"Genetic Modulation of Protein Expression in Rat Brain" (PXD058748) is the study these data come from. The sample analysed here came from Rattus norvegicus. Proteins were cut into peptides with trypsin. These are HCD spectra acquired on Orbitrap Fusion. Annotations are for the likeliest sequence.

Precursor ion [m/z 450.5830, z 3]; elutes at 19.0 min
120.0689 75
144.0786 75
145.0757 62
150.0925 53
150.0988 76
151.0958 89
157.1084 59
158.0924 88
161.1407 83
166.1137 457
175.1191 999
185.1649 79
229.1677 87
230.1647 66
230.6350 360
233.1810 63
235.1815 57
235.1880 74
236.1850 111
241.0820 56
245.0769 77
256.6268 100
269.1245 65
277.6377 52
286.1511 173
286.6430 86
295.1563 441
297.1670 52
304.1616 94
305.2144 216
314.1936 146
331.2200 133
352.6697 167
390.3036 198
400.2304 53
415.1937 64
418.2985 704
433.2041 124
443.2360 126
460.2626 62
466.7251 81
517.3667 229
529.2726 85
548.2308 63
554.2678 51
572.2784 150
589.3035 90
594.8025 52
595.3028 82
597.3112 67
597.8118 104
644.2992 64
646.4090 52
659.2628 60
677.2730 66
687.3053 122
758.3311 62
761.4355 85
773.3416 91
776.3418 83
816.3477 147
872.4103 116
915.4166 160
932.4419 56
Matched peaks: 175.1191 [y1] | 331.2200 [y2] | 166.1137 [y2++] | 460.2626 [y3] | 230.6350 [y3++] | 589.3035 [y4] | 295.1563 [y4++] | 352.6697 [y5++] | 932.4419 [y7] | 466.7251 [y7++] | 418.2985 [b1] | 517.3667 [b2] | 646.4090 [b3] | 761.4355 [b4] | 157.1084 [y1-H2O] | 158.0924 [y1-NH3] | 314.1936 [y2-NH3] | 443.2360 [y3-NH3] | 572.2784 [y4-NH3] | 286.1511 [y4-H2O++] | 286.6430 [y4-NH3++] | 687.3053 [y5-NH3] | 816.3477 [y6-NH3] | 915.4166 [y7-NH3] | 390.3036 [a1] | 245.0769 [int(ED)] | 415.1937 [int(EER)] | 305.2144 [cleaved tag]
Peptide: (tmtpro)-LVEDEERR (near certain)
Chemical formula: C50[13C]7H97N15[15N]2O20
Mass error: +0.0 ppm
Bond coverage: 7 of 7
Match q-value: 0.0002
Protein: Cytoplasmic dynein 1 heavy chain 1 (Dync1h1, P38650)
Residues: 2835-2842
Measured neutral mass: 1348.727 Da